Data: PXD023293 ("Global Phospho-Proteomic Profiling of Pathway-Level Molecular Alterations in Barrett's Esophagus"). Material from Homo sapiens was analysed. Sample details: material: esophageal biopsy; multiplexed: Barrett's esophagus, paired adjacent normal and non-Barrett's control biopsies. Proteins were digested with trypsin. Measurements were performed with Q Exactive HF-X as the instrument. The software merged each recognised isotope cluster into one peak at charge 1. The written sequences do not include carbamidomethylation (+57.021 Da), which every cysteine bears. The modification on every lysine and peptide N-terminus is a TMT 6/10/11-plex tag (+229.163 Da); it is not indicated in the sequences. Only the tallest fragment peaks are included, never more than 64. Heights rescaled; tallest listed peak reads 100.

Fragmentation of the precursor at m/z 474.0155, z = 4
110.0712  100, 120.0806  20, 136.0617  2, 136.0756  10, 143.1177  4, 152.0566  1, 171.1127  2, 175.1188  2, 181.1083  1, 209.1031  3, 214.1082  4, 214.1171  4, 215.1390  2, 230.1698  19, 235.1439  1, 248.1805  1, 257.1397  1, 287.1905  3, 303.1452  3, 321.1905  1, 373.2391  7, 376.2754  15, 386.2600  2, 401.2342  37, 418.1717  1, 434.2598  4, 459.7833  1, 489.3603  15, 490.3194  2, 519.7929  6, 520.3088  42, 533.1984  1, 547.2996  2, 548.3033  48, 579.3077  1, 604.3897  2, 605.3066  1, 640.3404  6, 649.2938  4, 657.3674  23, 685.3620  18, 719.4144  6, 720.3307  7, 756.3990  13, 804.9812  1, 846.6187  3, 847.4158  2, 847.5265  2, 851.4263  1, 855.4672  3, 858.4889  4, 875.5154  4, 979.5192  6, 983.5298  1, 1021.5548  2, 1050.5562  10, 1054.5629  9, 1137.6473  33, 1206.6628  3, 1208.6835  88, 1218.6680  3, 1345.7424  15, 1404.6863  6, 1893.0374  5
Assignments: 376.2754: y1 +K, 489.3603: y2 +L, 604.3897: y3 +D, 719.4144: y4 +D, 875.5154: y5 +R, 519.7929: y6 2+ +Y, 1137.6473: y7 +V, 1208.6835: y8 +A, 1345.7424: y9 +H, 287.1905: b1 +G, 401.2342: b2 +N, 548.3033: b3 +F, 685.3620: b4 +H, 756.3990: b5 +A, 855.4672: b6 +V, 1404.6863: b10, 858.4889: y5-NH3, 1021.5548: y6-NH3, 579.3077: b8-NH3 2+, 373.2391: a2, 520.3088: a3, 657.3674: a4, 1893.0374: p, 143.1177: internal AV-CO, 171.1127: internal AV, 181.1083: internal HA-CO, 209.1031: internal HA, 110.0712: imm. H, 120.0806: imm. F, 136.0756: imm. Y, 230.1698: intact tag
Likeliest peptide: GNFHAVYRDDLK
Match confidence: 99%
Chemical formula: C80[13C]8H135N21[15N]2O23
Theoretical neutral mass: 1892.0310 Da
Precursor mass error: +1.0 ppm
Explained intensity: 86%
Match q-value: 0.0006
Protein: Protein S100-A8 (S100A8, P05109)